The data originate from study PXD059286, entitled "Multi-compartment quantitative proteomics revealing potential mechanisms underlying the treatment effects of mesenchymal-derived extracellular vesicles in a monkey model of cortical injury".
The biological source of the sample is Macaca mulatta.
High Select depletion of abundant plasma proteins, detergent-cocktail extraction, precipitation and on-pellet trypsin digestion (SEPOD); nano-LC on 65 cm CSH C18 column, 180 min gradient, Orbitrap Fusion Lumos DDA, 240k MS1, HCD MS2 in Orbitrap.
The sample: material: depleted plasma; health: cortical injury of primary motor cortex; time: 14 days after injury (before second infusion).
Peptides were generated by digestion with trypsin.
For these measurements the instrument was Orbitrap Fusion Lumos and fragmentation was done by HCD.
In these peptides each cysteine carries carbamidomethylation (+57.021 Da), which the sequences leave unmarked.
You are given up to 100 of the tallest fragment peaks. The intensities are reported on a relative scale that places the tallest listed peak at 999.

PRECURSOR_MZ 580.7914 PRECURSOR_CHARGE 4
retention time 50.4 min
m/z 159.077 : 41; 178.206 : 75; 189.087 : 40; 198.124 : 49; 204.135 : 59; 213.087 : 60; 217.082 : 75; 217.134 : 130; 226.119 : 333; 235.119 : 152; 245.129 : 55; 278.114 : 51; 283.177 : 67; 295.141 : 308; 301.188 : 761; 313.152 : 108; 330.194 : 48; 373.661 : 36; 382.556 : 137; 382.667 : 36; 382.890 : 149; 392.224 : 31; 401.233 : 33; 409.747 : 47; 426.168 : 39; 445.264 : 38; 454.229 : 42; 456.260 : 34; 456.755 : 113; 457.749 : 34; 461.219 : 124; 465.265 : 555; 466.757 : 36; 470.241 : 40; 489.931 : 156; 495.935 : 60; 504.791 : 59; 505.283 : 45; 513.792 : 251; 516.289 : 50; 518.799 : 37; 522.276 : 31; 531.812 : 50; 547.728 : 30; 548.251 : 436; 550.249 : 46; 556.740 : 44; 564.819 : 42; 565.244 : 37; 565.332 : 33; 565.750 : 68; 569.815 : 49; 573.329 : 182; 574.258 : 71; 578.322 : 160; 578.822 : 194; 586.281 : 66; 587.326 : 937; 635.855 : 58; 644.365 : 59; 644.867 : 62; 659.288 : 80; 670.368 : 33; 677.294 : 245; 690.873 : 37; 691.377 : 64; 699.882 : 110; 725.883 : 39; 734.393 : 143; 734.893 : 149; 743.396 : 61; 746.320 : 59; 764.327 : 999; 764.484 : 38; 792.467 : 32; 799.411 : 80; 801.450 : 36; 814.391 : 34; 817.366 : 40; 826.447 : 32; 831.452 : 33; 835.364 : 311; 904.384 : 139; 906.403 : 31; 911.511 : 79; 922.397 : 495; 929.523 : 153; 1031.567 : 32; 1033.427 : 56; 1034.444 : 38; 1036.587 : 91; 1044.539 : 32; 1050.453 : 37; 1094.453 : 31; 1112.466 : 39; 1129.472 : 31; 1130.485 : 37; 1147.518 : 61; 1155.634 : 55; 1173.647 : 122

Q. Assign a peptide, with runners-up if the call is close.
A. HPLKPDIQPFPQSASESCPGK
Confidence: firm, 99%

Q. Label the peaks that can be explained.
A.
  204.14 y2+
  301.19 y3+
  461.22 y4+
  548.25 y5+
  677.29 y6+
  764.33 y7+
  382.67 y7++
  835.36 y8+
  922.40 y9+
  1050.45 y10+
  1147.52 y11+
  574.26 y11++
  235.12 b2+
  401.23 b7++
  929.52 b8+
  465.27 b8++
  513.79 b9++
  1173.65 b10+
  587.33 b10++
  635.86 b11++
  699.88 b12++
  743.40 b13++
  495.94 b13+++
  283.18 y3-H2O+
  659.29 y6-H2O+
  746.32 y7-H2O+
  373.66 y7-H2O++
  904.38 y9-H2O+
  1033.43 y10-NH3+
  1130.49 y11-NH3+
  565.75 y11-NH3++
  330.19 b3-H2O+
  670.37 b6-H2O+
  911.51 b8-H2O+
  456.26 b8-H2O++
  456.76 b8-NH3++
  504.79 b9-H2O++
  505.28 b9-NH3++
  1155.63 b10-H2O+
  578.32 b10-H2O++
  690.87 b12-H2O++
  734.39 b13-H2O++
  159.08 internal SA
  189.09 internal SE-CO
  198.12 internal QP-CO
  213.09 internal PD
  217.08 internal SE
  217.13 internal PF-CO
  226.12 internal QP
  245.13 internal PF
  295.14 internal PQS-H2O
  313.15 internal PQS
  454.23 internal PDIQ
  470.24 internal QPFP
  578.82 b10-H2O++ isotope
  734.89 b13-H2O++ isotope

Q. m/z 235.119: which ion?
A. The ion b2+ accounts for m/z 235.119: the first 2 residues (HP), charge 1+.

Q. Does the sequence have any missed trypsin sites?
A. Missed cleavages: none.